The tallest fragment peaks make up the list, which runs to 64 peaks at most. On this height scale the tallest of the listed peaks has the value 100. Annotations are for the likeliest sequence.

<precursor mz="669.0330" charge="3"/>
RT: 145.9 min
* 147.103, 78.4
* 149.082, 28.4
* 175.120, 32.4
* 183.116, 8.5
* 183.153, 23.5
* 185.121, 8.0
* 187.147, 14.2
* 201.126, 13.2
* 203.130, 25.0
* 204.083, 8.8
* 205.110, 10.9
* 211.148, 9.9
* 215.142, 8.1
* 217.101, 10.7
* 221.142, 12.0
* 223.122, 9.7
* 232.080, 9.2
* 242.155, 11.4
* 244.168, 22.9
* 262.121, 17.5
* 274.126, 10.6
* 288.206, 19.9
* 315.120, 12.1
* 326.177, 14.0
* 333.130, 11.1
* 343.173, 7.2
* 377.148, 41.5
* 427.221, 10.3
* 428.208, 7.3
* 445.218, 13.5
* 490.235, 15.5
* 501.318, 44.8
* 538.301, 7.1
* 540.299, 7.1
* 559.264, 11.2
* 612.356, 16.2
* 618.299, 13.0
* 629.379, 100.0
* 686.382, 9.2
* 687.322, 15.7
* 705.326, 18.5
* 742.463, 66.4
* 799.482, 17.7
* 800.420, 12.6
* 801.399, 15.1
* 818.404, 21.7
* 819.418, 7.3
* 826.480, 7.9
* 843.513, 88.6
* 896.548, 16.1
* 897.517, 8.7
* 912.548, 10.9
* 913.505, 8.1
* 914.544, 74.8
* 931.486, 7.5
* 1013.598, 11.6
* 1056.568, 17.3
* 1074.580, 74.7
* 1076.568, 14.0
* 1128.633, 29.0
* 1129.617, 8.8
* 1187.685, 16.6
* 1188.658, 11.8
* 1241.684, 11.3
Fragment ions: y1 = 175.120 | int(SL-H2O) = 183.116 | int(TL-CO) = 187.147 | int(SL) = 201.126 | int(TL) = 215.142 | b2 = 262.121 | int(LC[+57.0215]) = 274.126 | y2 = 288.206 | b3 = 377.148 | b4 = 490.235 | y4 = 501.318 | y5-NH3 = 612.356 | b5 = 618.299 | y5 = 629.379 | b6-H2O = 687.322 | b6 = 705.326 | y6 = 742.463 | b7 = 818.404 | y7-NH3 = 826.480 | y7 = 843.513 | y8-H2O = 896.548 | y8-NH3 = 897.517 | y8 = 914.544 | y9-H2O = 1056.568 | y9 = 1074.580
Hits:
  FNDLQSLLC[+57.0215]ATLQNVLR - 99%
Elemental formula: C87H145N25O27S
Theoretical neutral mass: 2004.0462 Da
Precursor error: +15.4 ppm
Share of listed intensity explained: 58%
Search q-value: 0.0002
Peptide ends: one end was not made by the enzyme

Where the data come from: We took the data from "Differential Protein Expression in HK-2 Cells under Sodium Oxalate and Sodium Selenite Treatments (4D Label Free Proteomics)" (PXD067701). Sample species: Homo sapiens. Enzymatic digestion was performed using trypsin. Instrument: Q Exactive, HCD.